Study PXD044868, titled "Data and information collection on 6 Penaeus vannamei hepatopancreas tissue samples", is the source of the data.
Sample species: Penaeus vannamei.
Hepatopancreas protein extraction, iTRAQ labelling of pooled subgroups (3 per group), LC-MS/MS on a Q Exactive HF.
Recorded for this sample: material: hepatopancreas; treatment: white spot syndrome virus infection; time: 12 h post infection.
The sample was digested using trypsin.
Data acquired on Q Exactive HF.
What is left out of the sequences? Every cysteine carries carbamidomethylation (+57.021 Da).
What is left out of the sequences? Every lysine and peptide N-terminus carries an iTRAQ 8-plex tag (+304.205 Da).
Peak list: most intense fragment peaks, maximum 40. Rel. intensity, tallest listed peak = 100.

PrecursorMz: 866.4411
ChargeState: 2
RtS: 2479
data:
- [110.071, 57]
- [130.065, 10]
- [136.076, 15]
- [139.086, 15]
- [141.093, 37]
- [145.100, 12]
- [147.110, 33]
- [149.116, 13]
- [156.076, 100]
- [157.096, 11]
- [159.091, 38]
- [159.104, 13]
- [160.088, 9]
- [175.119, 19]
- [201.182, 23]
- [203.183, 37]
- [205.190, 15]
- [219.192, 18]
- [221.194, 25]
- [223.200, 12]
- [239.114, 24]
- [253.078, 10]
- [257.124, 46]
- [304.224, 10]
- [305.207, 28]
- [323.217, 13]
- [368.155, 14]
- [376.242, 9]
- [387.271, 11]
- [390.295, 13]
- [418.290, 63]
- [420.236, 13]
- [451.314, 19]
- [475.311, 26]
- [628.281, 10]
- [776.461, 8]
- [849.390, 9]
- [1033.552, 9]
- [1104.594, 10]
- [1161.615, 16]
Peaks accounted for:
156.076 y1 +H
257.124 y2 +T
628.281 y5 +GWQ
418.290 b1 +L
475.311 b2 +G
776.461 b5 +PGF
1033.552 b7 +QE
1104.594 b8 +A
1161.615 b9 +G
239.114 y2-H2O
368.155 y3-NH3
390.295 a1
110.071 Imm-H
159.091 Imm-W
Peptide matches:
1. LGPGFQEAGWQTH (0.99)
Modifications: only the fixed ones; Formula: C72[13C]7H114N21[15N]O22; Backbone bonds with an ion: 8 of 12; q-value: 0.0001; From protein: glutamate carboxypeptidase II (C7M84_003149, A0A423TNU3); Observed mass: 1730.868 Da; Specificity: one end was not made by the enzyme; Residues the ladder does not order: P3-F5, Q6-E7, W10-Q11